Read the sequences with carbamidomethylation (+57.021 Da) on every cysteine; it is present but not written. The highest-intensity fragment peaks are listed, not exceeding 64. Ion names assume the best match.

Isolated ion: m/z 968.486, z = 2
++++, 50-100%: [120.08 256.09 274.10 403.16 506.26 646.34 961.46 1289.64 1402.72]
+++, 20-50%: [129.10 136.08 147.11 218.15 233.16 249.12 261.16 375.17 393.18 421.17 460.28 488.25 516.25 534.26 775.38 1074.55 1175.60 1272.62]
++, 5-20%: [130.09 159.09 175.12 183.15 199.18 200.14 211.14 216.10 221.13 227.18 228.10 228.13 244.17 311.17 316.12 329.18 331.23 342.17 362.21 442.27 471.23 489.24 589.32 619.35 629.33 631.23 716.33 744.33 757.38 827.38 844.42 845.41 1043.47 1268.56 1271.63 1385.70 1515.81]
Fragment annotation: 147.11 y1 +K; 218.15 y2 +A; 331.23 y3 +L; 460.28 y4 +E; 589.32 y5 +E; 646.34 y6 +G; 775.38 y7 +E; 961.46 y8 +W; 1074.55 y9 +I; 1175.60 y10 +T; 1289.64 y11 +N; 1402.72 y12 +L; 1515.81 y13 +L; 274.10 b3 +N[Deamidated]GT; 421.17 b4 +F; 534.26 b5 +L; 129.10 y1-H2O; 130.09 y1-NH3; 200.14 y2-H2O; 442.27 y4-H2O; 757.38 y7-H2O; 1271.63 y11-H2O; 1385.70 y12-NH3; 256.09 b3-H2O; 403.16 b4-H2O; 516.25 b5-H2O; 629.33 b6-H2O; 844.42 b8-H2O; 845.41 b8-NH3; 1272.62 b11-H2O; 393.18 a4; 506.26 a5; 199.18 LL-CO internal; 216.10 NT internal; 221.13 TF-CO internal; 227.18 LL internal; 228.13 LN internal; 233.16 FL-CO internal; 249.12 TF internal; 261.16 FL internal; 311.17 LNT-H2O internal; 329.18 LNT internal; 362.21 TFL internal; 120.08 Imm-F; 159.09 Imm-W
Sequence: N[Deamidated]GTFLLNTIWEGEELAK (0.98)
Neutral mass: 1934.957 Da; Order not fixed by the main ion series: N1-T3

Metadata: Protein digestion was performed with trypsin. Acquired on Q Exactive HF with HCD.